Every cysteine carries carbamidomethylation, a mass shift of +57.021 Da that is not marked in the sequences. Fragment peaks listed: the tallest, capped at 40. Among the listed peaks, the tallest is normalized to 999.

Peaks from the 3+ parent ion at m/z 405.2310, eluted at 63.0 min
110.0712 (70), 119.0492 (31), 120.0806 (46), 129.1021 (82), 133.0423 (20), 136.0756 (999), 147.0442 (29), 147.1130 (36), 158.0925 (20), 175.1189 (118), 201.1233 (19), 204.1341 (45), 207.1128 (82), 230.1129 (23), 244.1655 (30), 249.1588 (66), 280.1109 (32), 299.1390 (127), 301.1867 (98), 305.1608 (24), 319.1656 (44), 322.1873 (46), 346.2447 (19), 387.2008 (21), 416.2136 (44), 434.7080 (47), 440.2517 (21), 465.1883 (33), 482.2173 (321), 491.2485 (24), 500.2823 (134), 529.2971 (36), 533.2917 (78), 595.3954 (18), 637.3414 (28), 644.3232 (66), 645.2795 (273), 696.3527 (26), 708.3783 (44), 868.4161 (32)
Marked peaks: 147.1130 [y1 +K], 244.1655 [y2 +P], 301.1867 [y3 +G], 416.2136 [y4 +D], 529.2971 [y5 +L], 644.3232 [y6 +D], 129.1021 [y1-18], 440.2517 [b4-17]
Potential peptides: {"KVTQLDLDGPK": "probable"}
Modified residues: none
Theoretical neutral mass: 1212.6714 Da
Matched intensity: 12%
Bond coverage: 6 of 10
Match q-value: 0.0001
Source protein: 28 kDa heat- and acid-stable phosphoprotein (Pdap1, Q3UHX2)
Residues: 95-105
Measured neutral mass: 1212.671 Da
Stretches of unproven order: K1-L5

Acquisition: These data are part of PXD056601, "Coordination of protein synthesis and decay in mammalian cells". The material is from Mus musculus. The proteins had been digested by trypsin. Spectra from Orbitrap Exploris 480, fragmentation method HCD.